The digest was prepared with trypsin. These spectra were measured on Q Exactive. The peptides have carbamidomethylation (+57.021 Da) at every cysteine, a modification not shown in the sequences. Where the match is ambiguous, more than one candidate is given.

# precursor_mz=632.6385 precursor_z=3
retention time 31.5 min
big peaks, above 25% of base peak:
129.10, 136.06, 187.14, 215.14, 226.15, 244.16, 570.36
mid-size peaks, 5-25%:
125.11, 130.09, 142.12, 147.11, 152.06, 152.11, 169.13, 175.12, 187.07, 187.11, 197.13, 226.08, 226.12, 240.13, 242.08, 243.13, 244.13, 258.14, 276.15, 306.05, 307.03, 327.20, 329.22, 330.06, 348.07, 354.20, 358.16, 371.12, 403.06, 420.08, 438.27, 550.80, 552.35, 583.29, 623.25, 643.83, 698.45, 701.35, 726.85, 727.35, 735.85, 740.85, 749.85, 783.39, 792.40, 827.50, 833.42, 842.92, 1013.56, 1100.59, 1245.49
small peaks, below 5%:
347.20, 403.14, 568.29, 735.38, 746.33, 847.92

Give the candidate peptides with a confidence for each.
LTLS[Phospho]DGESGEEKPTKPK - very high

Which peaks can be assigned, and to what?
  147.11 y1
  244.16 y2
  570.36 y5
  698.45 y6
  827.50 y7
  1013.56 y9
  1100.59 y10
  550.80 y10^2+
  643.83 y12^2+
  701.35 y13^2+
  215.14 b2
  129.10 y1-H2O
  130.09 y1-NH3
  226.15 y2-H2O
  552.35 y5-H2O
  735.85 y14-H3PO4^2+
  792.40 y15-H3PO4^2+
  842.92 y16-H3PO4^2+
  197.13 b2-H2O
  187.14 a2
  327.20 int KPT
  403.14 int ESGE